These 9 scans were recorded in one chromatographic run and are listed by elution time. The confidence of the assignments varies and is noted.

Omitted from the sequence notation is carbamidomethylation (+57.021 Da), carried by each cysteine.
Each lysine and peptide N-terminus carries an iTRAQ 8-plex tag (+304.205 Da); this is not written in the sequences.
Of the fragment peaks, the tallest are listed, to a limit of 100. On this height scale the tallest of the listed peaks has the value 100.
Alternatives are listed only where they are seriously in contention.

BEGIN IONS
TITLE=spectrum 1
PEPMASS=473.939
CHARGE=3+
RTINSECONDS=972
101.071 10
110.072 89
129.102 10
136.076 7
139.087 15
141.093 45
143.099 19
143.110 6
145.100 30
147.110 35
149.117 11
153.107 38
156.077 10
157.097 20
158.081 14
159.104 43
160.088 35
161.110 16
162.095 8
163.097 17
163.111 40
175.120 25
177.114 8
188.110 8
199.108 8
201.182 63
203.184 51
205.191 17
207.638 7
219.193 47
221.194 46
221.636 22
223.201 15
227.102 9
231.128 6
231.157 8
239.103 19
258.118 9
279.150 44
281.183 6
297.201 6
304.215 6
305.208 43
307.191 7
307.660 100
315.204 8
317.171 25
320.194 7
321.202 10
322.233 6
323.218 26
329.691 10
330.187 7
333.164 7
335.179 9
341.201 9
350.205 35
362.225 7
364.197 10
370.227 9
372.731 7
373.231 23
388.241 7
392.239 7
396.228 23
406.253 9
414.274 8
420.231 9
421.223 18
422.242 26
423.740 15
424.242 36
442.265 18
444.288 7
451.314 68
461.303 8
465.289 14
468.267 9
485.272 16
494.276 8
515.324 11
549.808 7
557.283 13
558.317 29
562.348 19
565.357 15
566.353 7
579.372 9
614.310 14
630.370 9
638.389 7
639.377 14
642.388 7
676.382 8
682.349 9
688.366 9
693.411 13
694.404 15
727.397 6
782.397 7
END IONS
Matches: {"HDGLNQK": "75%"}
Precursor neutral mass: 1418.795 Da
Assignments:
immonium H	110.072
b1^2	221.636
b2^2	279.150
cleaved tag	305.208
b3^2	307.660
b4^2	364.197
a1	414.274
b5^2	421.223
b1	442.265
y1	451.314
p-NH3^3	468.267
b2	557.283
y2-NH3	562.348
y2	579.372
b3	614.310
y3-NH3	676.382
y3	693.411
b4	727.397

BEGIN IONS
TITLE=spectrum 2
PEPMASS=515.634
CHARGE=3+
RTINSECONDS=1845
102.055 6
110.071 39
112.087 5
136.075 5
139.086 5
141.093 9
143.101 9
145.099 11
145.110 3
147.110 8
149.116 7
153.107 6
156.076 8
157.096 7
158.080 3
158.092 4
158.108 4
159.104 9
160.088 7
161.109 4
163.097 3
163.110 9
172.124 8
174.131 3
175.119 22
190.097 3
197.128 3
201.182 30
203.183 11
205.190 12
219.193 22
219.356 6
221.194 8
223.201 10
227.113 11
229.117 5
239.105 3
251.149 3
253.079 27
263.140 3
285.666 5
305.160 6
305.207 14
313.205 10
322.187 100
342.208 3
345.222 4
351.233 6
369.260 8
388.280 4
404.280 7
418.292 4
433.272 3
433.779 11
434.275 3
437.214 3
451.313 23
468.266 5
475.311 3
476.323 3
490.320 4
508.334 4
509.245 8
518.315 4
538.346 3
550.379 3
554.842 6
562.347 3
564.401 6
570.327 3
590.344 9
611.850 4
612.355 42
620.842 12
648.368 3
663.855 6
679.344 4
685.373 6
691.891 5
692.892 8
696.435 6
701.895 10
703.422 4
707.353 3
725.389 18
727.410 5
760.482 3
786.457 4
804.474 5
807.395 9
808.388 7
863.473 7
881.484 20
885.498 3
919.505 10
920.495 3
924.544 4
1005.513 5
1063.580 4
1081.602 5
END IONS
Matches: {"KELEDFR": "80%"}
Precursor neutral mass: 1543.880 Da
Assignments:
immonium E	102.055
immonium R-NH3	112.087
y1-NH3	158.092
y1	175.119
y2-NH3	305.160
y2	322.187
b1^2	369.260
b2^2	433.779
y3	437.214
b3^2	490.320
b4^2	554.842
b5^2	612.355
y5	679.344
y6	808.388

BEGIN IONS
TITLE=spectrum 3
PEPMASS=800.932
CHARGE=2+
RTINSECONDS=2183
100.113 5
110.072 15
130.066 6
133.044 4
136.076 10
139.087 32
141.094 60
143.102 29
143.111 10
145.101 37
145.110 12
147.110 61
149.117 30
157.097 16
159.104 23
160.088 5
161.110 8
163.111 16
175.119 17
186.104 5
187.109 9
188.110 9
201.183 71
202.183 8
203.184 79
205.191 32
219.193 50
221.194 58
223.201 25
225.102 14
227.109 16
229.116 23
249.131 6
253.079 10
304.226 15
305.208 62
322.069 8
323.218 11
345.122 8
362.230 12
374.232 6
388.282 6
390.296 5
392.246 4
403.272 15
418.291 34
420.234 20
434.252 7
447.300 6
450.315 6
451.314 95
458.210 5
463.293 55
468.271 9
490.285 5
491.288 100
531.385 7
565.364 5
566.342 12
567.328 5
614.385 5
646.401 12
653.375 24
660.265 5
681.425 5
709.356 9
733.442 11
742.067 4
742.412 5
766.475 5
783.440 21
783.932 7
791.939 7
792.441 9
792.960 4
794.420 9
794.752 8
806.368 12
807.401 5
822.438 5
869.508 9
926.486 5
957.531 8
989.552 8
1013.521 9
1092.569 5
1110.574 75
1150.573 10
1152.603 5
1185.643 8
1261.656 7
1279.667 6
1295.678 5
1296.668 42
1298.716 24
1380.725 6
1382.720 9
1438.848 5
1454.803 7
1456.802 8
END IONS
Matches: {"WPSCISDK": "95%"}
Calculated mass: 1599.8540 Da | Matched intensity: 23% | Bond coverage: 6 of 7 | Precursor neutral mass: 1599.849 Da | Residues whose order the peaks leave open: C4-I5
Assignments:
immonium C(cam)	133.044
PSC internal	345.122
y1	451.314
a1	463.293
b1	491.288
y2	566.342
y3	653.375
PSCISD internal	660.265
p-H2O^2	791.939
p-H2O^2 13C	792.441
y5	926.486
y6	1013.521
y7-H2O	1092.569
y7	1110.574

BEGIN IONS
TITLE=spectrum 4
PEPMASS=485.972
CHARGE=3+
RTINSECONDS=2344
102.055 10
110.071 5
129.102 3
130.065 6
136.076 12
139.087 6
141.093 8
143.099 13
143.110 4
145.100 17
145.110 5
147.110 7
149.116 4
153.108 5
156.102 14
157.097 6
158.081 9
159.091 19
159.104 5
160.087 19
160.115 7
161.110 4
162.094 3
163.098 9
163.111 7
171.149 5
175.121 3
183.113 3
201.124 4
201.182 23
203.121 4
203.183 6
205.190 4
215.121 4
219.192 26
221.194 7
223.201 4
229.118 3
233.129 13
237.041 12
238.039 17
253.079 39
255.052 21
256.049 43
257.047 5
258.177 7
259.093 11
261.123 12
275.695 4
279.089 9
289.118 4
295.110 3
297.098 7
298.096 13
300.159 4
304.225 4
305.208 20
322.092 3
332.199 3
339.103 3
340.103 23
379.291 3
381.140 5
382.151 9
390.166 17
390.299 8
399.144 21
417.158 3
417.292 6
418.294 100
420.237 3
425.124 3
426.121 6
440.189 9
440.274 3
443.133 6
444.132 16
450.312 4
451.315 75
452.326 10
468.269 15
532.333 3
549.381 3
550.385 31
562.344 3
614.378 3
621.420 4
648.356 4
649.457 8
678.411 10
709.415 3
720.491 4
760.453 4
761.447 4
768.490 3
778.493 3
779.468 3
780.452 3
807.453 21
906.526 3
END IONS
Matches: {"LPYEVVK": "55%"}
Precursor neutral mass: 1454.894 Da
Assignments:
immonium E	102.055
immonium Y	136.076
y2^2	275.695
PYE internal	390.166
a1	390.299
b1	418.294
y1	451.315
y2	550.385
y3	649.457
b3	678.411
y4	778.493
b4	807.453
b5	906.526

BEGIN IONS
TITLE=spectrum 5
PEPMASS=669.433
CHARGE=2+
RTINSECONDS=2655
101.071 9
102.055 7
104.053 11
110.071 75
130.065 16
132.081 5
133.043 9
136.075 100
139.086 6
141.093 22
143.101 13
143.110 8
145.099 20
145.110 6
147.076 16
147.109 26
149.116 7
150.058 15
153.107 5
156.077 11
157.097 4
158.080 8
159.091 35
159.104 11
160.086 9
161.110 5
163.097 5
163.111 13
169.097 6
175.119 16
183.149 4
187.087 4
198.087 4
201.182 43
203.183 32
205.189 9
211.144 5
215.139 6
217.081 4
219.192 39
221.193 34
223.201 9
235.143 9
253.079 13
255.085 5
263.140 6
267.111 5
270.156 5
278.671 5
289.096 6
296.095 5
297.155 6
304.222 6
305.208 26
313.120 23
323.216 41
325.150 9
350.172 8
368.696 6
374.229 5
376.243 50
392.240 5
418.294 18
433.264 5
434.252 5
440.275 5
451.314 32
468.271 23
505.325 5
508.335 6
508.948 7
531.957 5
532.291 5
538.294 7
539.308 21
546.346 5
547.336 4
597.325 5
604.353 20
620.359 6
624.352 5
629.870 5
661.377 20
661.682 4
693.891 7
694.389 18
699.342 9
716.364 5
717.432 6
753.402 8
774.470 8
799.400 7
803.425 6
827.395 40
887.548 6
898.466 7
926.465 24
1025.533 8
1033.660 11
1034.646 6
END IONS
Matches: {"AGEVILK": "30%", "LADLLGK": "10%"}
Different peptides fit this precursor.
Precursor neutral mass: 1336.851 Da
Assignments, taking the likeliest candidate:
immonium E	102.055
cleaved tag	305.208
b1	376.243
b2	433.264
y1	451.314
b4	661.377
b5	774.470
b6	887.548

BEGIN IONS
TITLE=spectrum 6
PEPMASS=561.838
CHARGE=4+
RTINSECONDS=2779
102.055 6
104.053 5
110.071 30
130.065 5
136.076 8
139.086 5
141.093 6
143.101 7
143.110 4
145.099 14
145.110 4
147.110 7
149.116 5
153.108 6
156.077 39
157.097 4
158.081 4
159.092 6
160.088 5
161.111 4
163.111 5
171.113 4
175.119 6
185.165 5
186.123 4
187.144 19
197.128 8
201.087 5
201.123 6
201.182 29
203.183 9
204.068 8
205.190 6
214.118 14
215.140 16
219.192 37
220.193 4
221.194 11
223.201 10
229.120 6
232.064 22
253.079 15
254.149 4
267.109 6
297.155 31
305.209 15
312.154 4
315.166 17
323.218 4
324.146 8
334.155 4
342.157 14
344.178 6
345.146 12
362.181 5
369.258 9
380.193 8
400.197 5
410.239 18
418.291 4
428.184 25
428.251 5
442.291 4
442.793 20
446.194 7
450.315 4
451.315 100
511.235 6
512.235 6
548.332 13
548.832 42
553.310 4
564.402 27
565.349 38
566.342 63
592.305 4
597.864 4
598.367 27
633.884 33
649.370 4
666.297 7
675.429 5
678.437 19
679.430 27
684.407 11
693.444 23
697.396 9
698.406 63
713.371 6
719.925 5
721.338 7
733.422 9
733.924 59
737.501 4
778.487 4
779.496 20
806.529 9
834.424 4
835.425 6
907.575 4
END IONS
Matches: {"KFPDVAEAVLDK": "99%"}
Calculated mass: 2243.3293 Da | Matched intensity: 37% | Bond coverage: 10 of 11 | Precursor neutral mass: 2243.323 Da | Residues whose order the peaks leave open: P3-D4
Assignments:
immonium E	102.055
cleaved tag	305.209
PDV internal	312.154
b1^2	369.258
b2^2	442.793
y1	451.315
PDVAE internal	512.235
y2-H2O	548.332
b4^2	548.832
y2	566.342
b5^2	598.367
b6^2	633.884
y3	679.430
b7^2	698.406
b8^2	733.924
y4	778.487

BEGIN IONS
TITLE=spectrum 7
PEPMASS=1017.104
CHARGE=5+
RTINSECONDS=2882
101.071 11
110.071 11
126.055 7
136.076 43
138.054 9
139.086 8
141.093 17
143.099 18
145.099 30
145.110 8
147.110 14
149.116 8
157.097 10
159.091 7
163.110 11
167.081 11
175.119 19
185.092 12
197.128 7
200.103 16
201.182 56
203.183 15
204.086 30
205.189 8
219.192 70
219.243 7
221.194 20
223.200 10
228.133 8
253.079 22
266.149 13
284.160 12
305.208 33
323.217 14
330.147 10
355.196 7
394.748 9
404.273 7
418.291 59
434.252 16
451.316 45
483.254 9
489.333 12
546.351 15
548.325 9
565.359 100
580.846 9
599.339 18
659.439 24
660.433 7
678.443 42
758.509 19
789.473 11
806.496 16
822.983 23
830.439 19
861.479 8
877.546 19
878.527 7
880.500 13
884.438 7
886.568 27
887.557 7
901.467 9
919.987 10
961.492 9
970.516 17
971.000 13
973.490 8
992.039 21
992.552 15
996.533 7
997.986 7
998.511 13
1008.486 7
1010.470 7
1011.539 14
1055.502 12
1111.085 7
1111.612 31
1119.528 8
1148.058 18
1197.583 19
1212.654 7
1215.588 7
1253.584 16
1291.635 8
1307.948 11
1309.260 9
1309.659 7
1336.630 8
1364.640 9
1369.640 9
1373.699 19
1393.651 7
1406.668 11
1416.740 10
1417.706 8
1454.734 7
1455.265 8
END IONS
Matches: {"LAGIVQPNDEQCHLDDQGVYNDFDKYDYPSVAQINK": "99%"}
Calculated mass: 5080.5281 Da | Matched intensity: 39% | Bond coverage: 19 of 35 | Precursor neutral mass: 5080.484 Da | Residues whose order the peaks leave open: P7-D15, Y20-D22, F23-D27, P29-V31
Assignments:
immonium Q	101.071
immonium H	110.071
immonium Y	136.076
PSV-H2O internal	266.149
PSV internal	284.160
PSVA internal	355.196
b1	418.291
y1	451.316
PSVAQ internal	483.254
b2	489.333
b3	546.351
y2-NH3	548.325
y2	565.359
y8^2	580.846
b4	659.439
y3-H2O	660.433
y3	678.443
b5	758.509
y4-NH3	789.473
y4	806.496
y5	877.546
b6	886.568
b15^2	997.986
b16^2	1055.502
b17^2	1119.528
b18^2	1148.058
b19^2	1197.583
b27^3	1253.584
b28^3	1307.948
b22^2	1393.651

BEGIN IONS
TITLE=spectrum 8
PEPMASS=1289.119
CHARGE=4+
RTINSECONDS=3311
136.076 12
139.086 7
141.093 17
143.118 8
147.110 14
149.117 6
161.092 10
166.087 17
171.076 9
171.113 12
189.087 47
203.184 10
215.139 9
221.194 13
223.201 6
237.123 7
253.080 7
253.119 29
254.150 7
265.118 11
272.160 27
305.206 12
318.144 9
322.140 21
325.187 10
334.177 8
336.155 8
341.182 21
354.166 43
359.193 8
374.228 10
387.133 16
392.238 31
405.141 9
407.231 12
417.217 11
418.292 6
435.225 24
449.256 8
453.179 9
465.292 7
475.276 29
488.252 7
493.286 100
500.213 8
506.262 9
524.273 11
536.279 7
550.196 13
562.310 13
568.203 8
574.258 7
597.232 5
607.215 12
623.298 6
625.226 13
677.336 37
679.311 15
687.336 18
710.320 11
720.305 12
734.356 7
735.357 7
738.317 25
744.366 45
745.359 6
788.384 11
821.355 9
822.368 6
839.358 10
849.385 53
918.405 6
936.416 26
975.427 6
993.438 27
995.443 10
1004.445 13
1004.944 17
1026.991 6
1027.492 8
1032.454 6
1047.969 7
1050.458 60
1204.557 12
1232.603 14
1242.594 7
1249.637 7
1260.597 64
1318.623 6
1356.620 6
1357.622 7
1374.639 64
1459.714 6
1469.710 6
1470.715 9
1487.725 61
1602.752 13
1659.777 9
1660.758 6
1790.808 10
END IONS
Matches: none found
Precursor neutral mass: 5152.447 Da

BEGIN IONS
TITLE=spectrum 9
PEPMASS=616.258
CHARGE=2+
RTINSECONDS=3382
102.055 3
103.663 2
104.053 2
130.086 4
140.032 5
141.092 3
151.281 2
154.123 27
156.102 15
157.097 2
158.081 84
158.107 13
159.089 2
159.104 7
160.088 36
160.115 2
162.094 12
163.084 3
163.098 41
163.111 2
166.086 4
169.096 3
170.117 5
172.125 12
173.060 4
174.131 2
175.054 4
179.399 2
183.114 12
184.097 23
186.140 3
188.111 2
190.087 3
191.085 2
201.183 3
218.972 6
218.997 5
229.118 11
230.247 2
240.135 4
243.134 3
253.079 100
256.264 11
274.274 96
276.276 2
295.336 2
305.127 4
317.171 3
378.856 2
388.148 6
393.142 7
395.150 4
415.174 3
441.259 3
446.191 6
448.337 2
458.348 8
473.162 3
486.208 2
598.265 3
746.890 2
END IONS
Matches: not identified
Precursor neutral mass: 1230.501 Da

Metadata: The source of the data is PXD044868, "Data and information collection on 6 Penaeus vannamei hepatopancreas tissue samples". Sample origin: Penaeus vannamei. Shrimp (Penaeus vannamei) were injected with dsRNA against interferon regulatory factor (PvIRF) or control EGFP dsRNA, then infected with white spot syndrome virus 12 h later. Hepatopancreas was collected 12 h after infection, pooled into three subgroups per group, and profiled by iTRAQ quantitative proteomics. Sample details: material: hepatopancreas; treatment: white spot syndrome virus infection; time: 12 h post infection. Digested with trypsin. Run on Q Exactive HF.